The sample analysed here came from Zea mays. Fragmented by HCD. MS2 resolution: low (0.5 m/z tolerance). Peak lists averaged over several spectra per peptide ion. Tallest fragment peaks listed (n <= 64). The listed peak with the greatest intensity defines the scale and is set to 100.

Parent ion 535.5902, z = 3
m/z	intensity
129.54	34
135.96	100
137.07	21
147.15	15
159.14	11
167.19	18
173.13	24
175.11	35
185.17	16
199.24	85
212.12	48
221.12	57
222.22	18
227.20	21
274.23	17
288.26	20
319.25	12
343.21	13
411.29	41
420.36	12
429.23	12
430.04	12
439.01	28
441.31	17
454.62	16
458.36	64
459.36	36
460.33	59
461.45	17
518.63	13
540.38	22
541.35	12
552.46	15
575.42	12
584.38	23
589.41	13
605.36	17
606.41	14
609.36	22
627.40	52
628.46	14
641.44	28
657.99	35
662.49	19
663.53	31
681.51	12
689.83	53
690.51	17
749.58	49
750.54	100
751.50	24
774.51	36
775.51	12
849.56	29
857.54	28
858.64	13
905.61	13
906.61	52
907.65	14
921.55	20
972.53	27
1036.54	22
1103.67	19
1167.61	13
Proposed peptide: LLPNMDM[+15.9949]FSEHVR, probability 98%
Elemental formula: C69H109N19O21S2; Calculated mass: 1603.7487 Da; Intensity explained: 34%; Bonds covered: 11 of 12; Order taken from the database: none
Fragment matches: 175.11 = y1, 199.24 = a2, 227.20 = b2, 274.23 = y2, 411.29 = y3, 420.36 = b4-H2O, 460.33 = y11 3+, 518.63 = y8 2+, 540.38 = y4, 584.38 = y9 2+, 609.36 = y5-H2O, 627.40 = y5, 628.46 = y5 isotope, 641.44 = y10 2+, 689.83 = y11 2+, 774.51 = y6, 775.51 = y6 isotope, 921.55 = y7, 1036.54 = y8, 1167.61 = y9